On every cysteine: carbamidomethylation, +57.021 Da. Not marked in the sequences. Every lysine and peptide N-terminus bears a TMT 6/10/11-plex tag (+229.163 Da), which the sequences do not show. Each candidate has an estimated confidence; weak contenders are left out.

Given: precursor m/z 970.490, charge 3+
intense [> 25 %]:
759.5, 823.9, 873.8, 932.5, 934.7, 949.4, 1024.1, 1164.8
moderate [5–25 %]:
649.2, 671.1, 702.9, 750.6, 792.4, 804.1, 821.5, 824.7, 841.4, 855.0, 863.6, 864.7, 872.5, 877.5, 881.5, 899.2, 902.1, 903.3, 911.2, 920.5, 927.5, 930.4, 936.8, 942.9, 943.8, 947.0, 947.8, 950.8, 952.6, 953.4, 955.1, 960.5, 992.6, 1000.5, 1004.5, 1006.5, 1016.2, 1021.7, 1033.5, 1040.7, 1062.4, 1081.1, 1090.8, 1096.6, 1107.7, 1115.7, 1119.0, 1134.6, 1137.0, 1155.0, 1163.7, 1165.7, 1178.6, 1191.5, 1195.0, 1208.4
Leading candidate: AYWQVHM[Oxidation]DQLEVGN[Deamidated]ELTLCK
Match probability: 95%
PTMs: oxidation on M7 and deamidation on N14 | Formula: C123[13C]8H203N29[15N]2O39S2 | Matched intensity: 25% | Observed mass: 2908.448 Da
Fragment assignments:
- 759.5: b10(2+)
- 823.9: b11(2+)
- 863.6: y5
- 873.8: b12(2+)
- 877.5: b5
- 902.1: b13(2+)
- 992.6: y6
- 1024.1: b15(2+)
- 1107.7: y7
- 1164.8: y8
- 1165.7: y8 13C

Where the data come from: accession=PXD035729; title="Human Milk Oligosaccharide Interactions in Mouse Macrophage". Sample source (organism): Mus musculus. Conditions of this sample: strain: RAW 264.7; material: macrophage cells; extract: streptavidin enrichment of probe-crosslinked proteins. Enzyme used for proteolysis: trypsin. Method used for fragmentation: CID. Fragment m/z values are accurate only to about 0.5.